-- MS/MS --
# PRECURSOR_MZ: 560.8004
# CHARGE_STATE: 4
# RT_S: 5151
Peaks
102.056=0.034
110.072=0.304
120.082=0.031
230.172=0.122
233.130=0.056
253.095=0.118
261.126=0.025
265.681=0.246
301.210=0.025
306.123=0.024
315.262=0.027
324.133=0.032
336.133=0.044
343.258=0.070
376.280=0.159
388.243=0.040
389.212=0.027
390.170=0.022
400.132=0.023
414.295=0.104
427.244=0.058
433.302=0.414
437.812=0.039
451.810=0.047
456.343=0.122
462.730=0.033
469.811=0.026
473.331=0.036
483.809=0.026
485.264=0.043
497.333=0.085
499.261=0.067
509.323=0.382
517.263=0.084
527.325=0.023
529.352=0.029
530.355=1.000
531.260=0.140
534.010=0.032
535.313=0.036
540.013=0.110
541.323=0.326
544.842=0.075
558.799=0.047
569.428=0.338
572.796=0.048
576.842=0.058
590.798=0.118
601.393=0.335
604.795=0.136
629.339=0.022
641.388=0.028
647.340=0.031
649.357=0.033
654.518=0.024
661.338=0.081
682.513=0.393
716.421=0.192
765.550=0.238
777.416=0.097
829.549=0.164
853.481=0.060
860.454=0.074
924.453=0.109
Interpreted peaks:
102.06	immonium E
110.07	immonium H
120.08	immonium F
230.17	tag ion
265.68	y3²⁺
376.28	y1
388.24	b2
390.17	int PYE
433.30	y2
530.36	y3
531.26	b7²⁺
535.31	b3
604.80	b8²⁺
641.39	y4-H2O
649.36	b4
661.34	b9²⁺
777.42	b5
860.45	b6-CH4SO
924.45	b6
Best match: [TMT6plex]-SAFNQM[Oxidation]HFLPYEPGK[TMT6plex] [99%]
Modified residues: a TMT 6/10/11-plex tag on the N-terminus, oxidation on M6 and a TMT 6/10/11-plex tag on K15
Formula: C98[13C]8H156N22[15N]2O27S
Monoisotopic mass: 2239.1502 Da
Precursor mass error: +10.0 ppm
Share of listed intensity explained: 42%
Protein's organism: Desulfitobacterium hafniense
Order not fixed by the main ion series: S1-A2, P10-E12
Another precursor seems to contribute: [TMT6plex]-IILLM[Oxidation]HDAPGK[TMT6plex] (3+, m/z 561.35): b2 456.34, b3 569.43, y4 601.39, b4 682.51, y5 716.42, b5 829.55, y6 853.48

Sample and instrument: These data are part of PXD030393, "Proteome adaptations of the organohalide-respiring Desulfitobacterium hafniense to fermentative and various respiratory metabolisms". The sample derives from Desulfitobacterium hafniense DCB-2. Desulfitobacterium hafniense strain DCB-2 was grown in six conditions (pyruvate fermentation and five respiratory combinations of electron donors: pyruvate, lactate, H2; and acceptors: fumarate, the organohalide 3-chloro-4-hydroxyphenylacetate) to identify proteins linked to each energy metabolism. Triplicate cultures (18 samples) were split over two TMT10plex sets with a pooled bridge channel, each set fractionated into 12 OFF-Gel fractions. Recorded for this sample: strain: DCB-2; material: cells; extract: OFF-Gel peptide fraction; fraction: 09. Cleavage enzyme: trypsin. Setup: Orbitrap Fusion Lumos, HCD.